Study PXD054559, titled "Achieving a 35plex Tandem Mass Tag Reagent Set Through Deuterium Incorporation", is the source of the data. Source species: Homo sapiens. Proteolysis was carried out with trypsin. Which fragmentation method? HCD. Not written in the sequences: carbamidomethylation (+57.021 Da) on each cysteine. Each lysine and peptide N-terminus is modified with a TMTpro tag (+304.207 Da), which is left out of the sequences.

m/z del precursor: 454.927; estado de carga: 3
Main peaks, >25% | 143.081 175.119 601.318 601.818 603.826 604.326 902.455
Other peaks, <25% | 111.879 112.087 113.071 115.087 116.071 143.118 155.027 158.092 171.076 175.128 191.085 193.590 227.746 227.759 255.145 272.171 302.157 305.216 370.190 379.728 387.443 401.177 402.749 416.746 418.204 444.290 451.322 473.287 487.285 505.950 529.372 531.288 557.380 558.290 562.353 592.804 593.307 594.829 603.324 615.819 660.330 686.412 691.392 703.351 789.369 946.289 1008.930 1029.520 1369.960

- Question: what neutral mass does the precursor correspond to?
  Take the m/z, subtract 1.00728, multiply what remains by 3, and you get 1361.759 Da.

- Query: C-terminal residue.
  The residue is arginine (R).

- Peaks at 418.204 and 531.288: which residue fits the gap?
  Delta = 113.084; match: leucine or isoleucine (L/I) (residue mass 113.084).

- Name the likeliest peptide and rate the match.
  RIEELQDR
Probability correct: 0.99

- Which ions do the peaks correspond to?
  175.12 y1, 418.20 y3, 531.29 y4, 660.33 y5, 789.37 y6, 902.46 y7, 416.75 b4^2, 473.29 b5^2, 594.83 b7^2, 158.09 y1-NH3, 401.18 y3-NH3, 686.41 b3-NH3, 112.09 R-NH3 immonium, 305.22 tag ion

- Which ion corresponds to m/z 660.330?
  The signal at m/z 660.330 corresponds to y5, namely the last 5 residues (ELQDR), charge 1+.

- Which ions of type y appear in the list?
  y1, y3, y4, y5, y6 and y7.

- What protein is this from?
  Protein fantom (RPGRIP1L, Q68CZ1), residues 340 to 347.